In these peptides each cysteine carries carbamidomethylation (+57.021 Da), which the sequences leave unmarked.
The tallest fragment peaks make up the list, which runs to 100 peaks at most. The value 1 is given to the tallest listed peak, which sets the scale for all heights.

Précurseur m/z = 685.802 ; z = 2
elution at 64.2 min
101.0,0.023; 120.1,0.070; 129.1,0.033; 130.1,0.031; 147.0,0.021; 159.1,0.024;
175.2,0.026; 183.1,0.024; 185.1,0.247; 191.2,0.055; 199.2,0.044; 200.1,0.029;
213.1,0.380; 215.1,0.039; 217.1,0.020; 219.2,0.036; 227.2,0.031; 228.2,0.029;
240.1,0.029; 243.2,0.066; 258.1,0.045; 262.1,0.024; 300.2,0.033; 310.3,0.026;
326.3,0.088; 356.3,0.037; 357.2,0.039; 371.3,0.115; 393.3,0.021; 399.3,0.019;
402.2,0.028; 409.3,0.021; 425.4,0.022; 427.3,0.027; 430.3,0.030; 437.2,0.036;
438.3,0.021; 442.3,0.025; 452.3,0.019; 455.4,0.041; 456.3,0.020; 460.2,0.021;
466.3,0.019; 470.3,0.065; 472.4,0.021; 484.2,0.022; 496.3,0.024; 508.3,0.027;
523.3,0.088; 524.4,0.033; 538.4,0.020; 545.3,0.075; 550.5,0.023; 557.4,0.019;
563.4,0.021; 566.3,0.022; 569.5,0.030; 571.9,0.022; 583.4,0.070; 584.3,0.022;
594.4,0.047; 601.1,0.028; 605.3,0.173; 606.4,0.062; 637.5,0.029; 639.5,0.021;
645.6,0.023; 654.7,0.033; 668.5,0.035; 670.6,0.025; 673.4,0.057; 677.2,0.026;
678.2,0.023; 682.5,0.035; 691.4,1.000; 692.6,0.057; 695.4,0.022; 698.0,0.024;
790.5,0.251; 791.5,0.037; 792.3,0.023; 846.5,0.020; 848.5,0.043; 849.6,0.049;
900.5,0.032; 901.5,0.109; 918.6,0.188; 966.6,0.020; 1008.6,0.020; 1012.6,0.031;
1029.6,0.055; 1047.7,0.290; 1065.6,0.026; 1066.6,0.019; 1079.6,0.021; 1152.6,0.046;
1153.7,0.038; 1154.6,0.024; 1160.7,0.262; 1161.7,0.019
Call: FASGCGWPAFDR
P(correct): 0.90
Explained intensity: 17%
Taxon: Toxoplasma gondii
Order not shown by the fragments: F1-A2, G4-C5, G6-W7, F10-D11
What each peak is:
- 159.1: W immonium
- 175.2: y1
- 191.2: a2
- 219.2: b2
- 437.2: y3
- 508.3: y4
- 523.3: b5
- 524.4: b5 M+1
- 605.3: y5
- 606.4: y5 M+1
- 848.5: y7
- 1047.7: y9-H2O
- 1065.6: y9
- 1066.6: y9 M+1
- 1152.6: y10
- 1153.7: y10 M+1

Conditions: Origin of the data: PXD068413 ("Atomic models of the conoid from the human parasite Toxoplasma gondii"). Organism of origin: Toxoplasma gondii. Protease used: trypsin. The data come from Orbitrap Eclipse. Fragment m/z values are accurate only to about 0.5.